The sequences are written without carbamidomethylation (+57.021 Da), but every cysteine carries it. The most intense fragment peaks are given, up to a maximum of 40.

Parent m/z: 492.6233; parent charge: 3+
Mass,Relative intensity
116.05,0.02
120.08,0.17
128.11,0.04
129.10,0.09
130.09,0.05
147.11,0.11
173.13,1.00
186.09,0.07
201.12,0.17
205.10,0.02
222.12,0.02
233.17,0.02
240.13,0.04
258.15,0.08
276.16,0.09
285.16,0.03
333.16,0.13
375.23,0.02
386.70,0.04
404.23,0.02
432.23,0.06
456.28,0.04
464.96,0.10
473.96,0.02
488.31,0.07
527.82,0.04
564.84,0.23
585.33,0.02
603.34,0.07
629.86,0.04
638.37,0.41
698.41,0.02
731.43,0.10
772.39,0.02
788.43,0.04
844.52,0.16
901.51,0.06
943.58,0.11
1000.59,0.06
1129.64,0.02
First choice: SLFGQVLKDIVEK
Assignment confidence: 0.99
Mass error: +5.8 ppm
Taxon: Homo sapiens
Precursor neutral mass: 1474.848 Da
Order taken from the database: S1-L2, G4-Q5
Marked peaks: 120.08 (Imm-F), 129.10 (y1-H2O), 130.09 (y1-NH3), 147.11 (y1), 173.13 (a2), 186.09 (int(GQ)), 201.12 (b2), 205.10 (int(FG)), 258.15 (y2-H2O), 276.16 (y2), 285.16 (int(GQV)), 333.16 (int(FGQ)), 375.23 (y3), 432.23 (int(FGQV)), 456.28 (int(VLKD)), 488.31 (y4), 527.82 (y9-NH3++), 564.84 (y10++), 585.33 (y5-H2O), 603.34 (y5), 629.86 (y11-NH3++), 638.37 (y11++), 731.43 (y6), 844.52 (y7), 943.58 (y8)

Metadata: organism=Homo sapiens. The digest was prepared with trypsin. Fragmentation = HCD.